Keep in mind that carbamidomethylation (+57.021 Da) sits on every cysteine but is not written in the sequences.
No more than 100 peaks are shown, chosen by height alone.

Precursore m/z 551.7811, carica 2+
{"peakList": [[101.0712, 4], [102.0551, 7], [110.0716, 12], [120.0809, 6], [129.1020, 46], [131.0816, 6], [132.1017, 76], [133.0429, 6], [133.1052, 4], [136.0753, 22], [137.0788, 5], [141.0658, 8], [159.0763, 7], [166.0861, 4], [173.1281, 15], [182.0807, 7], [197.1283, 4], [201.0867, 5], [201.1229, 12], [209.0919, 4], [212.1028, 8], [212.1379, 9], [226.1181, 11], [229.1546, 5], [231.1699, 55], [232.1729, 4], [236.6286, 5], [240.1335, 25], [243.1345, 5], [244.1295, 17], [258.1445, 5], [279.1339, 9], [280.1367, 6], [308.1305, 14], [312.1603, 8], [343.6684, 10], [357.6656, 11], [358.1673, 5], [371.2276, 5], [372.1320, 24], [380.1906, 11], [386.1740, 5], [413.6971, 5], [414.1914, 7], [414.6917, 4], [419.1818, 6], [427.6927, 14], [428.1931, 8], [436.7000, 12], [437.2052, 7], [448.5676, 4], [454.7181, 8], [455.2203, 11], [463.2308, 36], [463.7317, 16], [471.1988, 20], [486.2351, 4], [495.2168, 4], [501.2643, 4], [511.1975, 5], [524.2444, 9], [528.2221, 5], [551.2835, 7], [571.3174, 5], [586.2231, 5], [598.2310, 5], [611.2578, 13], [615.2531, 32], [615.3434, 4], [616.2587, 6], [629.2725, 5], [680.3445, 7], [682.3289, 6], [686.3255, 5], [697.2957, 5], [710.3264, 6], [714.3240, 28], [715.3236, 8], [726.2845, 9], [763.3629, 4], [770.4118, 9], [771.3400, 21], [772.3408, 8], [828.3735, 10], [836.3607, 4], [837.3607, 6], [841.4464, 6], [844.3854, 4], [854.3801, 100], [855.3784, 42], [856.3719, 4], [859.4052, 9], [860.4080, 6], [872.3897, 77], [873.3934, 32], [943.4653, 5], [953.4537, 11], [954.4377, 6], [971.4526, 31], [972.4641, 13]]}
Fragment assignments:
mz,ion
132.1017,y1+ +L
231.1699,y2+ +V
244.1295,b2+ +KD
455.2203,b4+ +PN
615.2531,b5+ +C
308.1305,b5++
714.3240,b6+ +V
357.6656,b6++
771.3400,b7+ +G
386.1740,b7++
872.3897,b8+ +T
436.7000,b8++
971.4526,b9+ +V
486.2351,b9++
371.2276,y4-H2O+
226.1181,b2-H2O+
598.2310,b5-NH3+
697.2957,b6-NH3+
854.3801,b8-H2O+
427.6927,b8-H2O++
953.4537,b9-H2O+
954.4377,b9-NH3+
686.3255,a6+
943.4653,a9+
131.0816,internal-GT-CO
141.0658,internal-GT-H2O
159.0763,internal-GT
173.1281,internal-TV-CO
201.1229,internal-TV
212.1028,internal-PN
240.1335,internal-VGT-H2O
258.1445,internal-VGT
372.1320,internal-PNC
471.1988,internal-PNCV
528.2221,internal-PNCVG
629.2725,internal-PNCVGT
133.0429,imm. C(cam)
133.1052,y1+ iso1
232.1729,y2+ iso1
358.1673,b6++ iso1
428.1931,b8-H2O++ iso1
437.2052,b8++ iso1
616.2587,b5+ iso1
715.3236,b6+ iso1
772.3408,b7+ iso1
855.3784,b8-H2O+ iso1
873.3934,b8+ iso1
972.4641,b9+ iso1
First choice: KDPNCVGTVL (prob. 99%)
Mods: only the fixed ones | Monoisotopic mass: 1101.5488 Da | Backbone bonds with an ion: 7 of 9 | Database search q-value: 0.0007 | From protein: DAZ-associated protein 1 (DAZAP1, Q96EP5) | Taxon: Homo sapiens

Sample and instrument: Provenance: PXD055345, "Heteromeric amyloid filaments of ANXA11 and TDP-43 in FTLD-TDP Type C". The sample comes from Homo sapiens. Conditions of this sample: material: prefrontal cortex, sarkosyl-insoluble filament extract; clinical group: FTLD-TDP type C; extract: sarkosyl-insoluble, chymotrypsin digest; fraction: 1. Protease used: chymotrypsin. Spectra from Q Exactive Plus, fragmentation method HCD.